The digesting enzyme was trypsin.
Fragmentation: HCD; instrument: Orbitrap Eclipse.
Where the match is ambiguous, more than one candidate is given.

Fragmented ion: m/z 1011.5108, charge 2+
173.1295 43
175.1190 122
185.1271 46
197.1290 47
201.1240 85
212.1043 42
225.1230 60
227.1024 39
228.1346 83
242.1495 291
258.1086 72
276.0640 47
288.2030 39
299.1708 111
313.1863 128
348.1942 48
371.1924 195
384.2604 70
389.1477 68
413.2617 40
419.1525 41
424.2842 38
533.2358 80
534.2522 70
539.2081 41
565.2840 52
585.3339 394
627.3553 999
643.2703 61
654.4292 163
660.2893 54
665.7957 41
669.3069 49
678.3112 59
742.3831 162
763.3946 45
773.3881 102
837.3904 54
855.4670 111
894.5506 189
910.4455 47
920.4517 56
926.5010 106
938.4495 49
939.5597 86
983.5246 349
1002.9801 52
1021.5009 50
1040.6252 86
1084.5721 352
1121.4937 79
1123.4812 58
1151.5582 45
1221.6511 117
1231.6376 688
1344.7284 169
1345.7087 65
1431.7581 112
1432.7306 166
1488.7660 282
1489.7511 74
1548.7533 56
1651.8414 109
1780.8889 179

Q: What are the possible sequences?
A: LQEYGSIFTGALDPNLQR (0.99)

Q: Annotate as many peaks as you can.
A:
175.1190,y1
627.3553,y5
742.3831,y6
855.4670,y7
926.5010,y8
983.5246,y9
1084.5721,y10
1231.6376,y11
1344.7284,y12
1431.7581,y13
1488.7660,y14
1651.8414,y15
1780.8889,y16
242.1495,b2
371.1924,b3
534.2522,b4
678.3112,b6
225.1230,b2-NH3
773.3881,b7-H2O
920.4517,b8-H2O
1021.5009,b9-H2O
173.1295,SI-CO internal
185.1271,AL internal
201.1240,SI internal
212.1043,PN internal
228.1346,NL internal
258.1086,QE internal
348.1942,SIF internal

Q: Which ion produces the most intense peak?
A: What appears at m/z 627.3553 is y5, namely the last 5 residues (PNLQR), charge 1+.

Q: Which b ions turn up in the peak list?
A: b2, b3, b4 and b6.

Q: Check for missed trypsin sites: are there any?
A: Zero missed sites.